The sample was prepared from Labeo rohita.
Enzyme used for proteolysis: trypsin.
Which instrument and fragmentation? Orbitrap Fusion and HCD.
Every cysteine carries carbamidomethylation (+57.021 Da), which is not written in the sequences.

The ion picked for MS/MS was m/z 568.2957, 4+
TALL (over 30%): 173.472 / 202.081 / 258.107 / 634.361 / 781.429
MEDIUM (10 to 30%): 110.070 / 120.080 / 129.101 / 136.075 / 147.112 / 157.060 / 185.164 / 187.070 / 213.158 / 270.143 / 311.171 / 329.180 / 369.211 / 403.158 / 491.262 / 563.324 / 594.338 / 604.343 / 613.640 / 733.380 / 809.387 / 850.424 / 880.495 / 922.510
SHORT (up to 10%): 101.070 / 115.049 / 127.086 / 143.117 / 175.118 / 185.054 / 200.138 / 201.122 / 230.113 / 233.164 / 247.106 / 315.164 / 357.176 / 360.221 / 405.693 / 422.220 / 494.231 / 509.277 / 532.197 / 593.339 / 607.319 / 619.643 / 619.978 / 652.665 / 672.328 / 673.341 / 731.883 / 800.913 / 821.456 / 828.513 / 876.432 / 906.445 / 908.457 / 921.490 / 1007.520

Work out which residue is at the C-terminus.
K, lysine.

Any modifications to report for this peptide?
No modifications to list.

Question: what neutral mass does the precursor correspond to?
By the relation M = (m/z − 1.00728) × 4, M is 2269.154 Da.

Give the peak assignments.
immonium Q	101.070
immonium H	110.070
immonium F	120.080
y1-H2O+	129.101
immonium Y	136.075
y1+	147.112
b2-NH3+	185.054
b2+	202.081
b3+	315.164
VEQ internal	357.176
y4-H2O+	491.262
VEQH internal	494.231
y15+++	619.643
y15+++ isotope	619.978
y16+++	652.665
y5+	672.328
b12-NH3++	673.341
y12++	731.883
y6+	809.387
y7+	908.457
y8+	1007.520

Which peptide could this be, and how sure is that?
SNLVEQHIQDVVVHYTFNK
Reliability: near certain

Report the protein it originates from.
Dolichyl-diphosphooligosaccharide--protein glycosyltransferase subunit 1 (ROHU_012195, A0A498NHG3), residues 405 to 423.